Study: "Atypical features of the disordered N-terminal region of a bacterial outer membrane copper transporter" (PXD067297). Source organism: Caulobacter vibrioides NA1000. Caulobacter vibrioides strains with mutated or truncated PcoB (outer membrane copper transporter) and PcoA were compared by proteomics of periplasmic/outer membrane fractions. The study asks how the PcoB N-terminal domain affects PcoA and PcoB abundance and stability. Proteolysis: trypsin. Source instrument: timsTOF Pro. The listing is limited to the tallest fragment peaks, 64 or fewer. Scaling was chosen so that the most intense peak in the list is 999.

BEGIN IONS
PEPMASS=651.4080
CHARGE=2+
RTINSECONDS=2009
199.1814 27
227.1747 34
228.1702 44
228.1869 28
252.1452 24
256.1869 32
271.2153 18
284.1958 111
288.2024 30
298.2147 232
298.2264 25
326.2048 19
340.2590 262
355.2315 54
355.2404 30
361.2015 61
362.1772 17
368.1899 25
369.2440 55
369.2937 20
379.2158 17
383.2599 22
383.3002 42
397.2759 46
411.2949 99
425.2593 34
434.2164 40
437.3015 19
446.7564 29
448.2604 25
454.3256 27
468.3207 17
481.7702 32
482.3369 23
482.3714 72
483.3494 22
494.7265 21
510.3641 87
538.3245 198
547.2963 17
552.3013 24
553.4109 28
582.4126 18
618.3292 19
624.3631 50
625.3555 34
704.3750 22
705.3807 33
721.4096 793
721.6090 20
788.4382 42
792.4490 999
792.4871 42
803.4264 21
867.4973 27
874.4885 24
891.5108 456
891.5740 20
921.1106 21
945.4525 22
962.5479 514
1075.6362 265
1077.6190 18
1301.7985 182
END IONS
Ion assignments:
792.4490  y7
721.4096  y6
962.5479  y9
891.5108  y8
1075.6362  y10
340.2590  b3
298.2147  int ILA
538.3245  y10^2+
1301.7985  p
284.1958  int LAV
411.2949  b4
510.3641  b5
482.3714  a5
355.2315  int LAVA
624.3631  y5
383.3002  a4
434.2164  int PAQH
227.1747  b2
425.2593  y3
288.2024  y2
199.1814  a2
368.1899  int APAQ
874.4885  y8-17
704.3750  y6-17
547.2963  int PAQHL
Proposed peptide: LILAVAPAQHLR (prob. 0.99)
Theoretical neutral mass: 1300.7979 Da
Matched intensity: 81%
Cleavages seen: 8 of 11
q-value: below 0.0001
Source protein: Glycerol-3-phosphate dehydrogenase [NAD(P)+] (gpsA, P58141)
Location: 75-86
Precursor neutral mass: 1300.801 Da
Specificity: one end was not made by the enzyme
Residues whose order the peaks leave open: A8-Q9, L11-R12